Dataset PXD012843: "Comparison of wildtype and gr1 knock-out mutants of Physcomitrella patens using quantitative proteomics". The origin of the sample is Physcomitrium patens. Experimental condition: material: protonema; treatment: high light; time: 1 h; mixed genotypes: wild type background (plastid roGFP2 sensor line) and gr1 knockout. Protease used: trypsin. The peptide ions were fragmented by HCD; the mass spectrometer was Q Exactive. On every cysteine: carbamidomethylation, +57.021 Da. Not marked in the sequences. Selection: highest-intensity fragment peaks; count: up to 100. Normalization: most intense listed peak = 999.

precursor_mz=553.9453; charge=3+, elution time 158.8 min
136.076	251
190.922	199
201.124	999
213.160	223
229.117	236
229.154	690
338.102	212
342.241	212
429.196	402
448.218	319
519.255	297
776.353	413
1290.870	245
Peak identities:
y4	448.218
y5 +A	519.255
y8 +GAE	776.353
b2 +DI	229.117
b4 +EA	429.196
a2	201.124
internal-VL	213.160
Putative IDs:
* DIEAVLGSVGAEADSAR 0.90
Molecular formula: C68H114N20O28 | Theoretical neutral mass: 1658.8111 Da | Error: +1.8 ppm | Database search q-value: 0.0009 | Organism: Physcomitrium patens | Stretches of unproven order: D1-I2, E3-A4, V5-V9, G10-E12, D14-R17